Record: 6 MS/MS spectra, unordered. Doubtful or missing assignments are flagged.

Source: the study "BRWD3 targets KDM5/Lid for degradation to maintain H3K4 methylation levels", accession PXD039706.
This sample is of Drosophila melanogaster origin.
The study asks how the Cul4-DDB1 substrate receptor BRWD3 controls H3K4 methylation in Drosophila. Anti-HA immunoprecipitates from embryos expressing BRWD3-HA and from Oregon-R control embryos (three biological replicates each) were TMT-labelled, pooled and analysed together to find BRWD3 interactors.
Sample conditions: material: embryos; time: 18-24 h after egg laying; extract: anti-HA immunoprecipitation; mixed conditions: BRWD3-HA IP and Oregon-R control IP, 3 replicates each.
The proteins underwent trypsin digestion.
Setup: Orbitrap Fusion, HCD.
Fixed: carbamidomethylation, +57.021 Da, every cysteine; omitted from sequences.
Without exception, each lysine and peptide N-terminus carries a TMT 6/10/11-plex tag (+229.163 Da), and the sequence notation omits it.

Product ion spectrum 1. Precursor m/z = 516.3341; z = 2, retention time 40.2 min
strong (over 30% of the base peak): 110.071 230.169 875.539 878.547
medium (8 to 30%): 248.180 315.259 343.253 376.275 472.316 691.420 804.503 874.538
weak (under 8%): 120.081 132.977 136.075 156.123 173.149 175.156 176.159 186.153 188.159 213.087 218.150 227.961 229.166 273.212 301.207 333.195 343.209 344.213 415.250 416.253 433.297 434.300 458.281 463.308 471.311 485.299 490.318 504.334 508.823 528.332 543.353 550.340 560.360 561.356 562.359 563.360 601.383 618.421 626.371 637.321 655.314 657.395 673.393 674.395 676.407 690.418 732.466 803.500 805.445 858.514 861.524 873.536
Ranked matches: unknown

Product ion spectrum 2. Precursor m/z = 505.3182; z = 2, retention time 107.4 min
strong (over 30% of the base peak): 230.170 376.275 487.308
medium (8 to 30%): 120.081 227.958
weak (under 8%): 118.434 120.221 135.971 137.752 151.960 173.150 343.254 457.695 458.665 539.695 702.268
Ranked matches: unidentified

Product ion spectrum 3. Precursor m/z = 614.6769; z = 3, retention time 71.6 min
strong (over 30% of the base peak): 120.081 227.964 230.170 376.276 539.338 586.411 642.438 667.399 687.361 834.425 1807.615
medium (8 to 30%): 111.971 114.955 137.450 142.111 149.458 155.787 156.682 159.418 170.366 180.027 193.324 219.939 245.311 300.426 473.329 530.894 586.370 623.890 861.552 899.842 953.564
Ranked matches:
1) QSAGGGFLDIQYK (fairly confident, 90%)
Chemical formula: C78[13C]8H134N18[15N]2O24 | Precursor error: -0.0 ppm | Share of listed intensity explained: 35%
Interpreted peaks: imm(F) at 120.08, tag ion at 230.17, y1 at 376.28, y2 at 539.34, y3 at 667.40, b6 at 687.36, b7 at 834.43

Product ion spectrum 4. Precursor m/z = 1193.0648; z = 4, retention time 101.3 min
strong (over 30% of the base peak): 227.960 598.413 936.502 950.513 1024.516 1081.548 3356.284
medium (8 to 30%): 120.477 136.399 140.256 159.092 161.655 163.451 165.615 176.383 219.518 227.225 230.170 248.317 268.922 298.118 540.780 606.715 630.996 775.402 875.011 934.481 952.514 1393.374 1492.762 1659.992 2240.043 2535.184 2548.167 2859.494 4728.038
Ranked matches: unknown

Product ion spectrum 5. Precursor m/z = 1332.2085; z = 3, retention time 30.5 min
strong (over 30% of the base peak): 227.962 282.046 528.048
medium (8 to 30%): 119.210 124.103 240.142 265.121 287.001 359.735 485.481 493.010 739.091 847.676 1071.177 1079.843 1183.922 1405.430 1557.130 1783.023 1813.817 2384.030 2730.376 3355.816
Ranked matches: no confident match

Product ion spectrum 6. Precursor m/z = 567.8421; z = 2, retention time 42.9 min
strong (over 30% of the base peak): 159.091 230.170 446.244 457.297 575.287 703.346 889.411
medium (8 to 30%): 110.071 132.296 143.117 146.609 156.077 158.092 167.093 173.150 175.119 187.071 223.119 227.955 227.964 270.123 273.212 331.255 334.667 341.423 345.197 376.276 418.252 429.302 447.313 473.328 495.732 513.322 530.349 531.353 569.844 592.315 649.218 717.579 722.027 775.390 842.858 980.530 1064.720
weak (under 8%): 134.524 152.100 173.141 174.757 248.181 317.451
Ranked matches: none found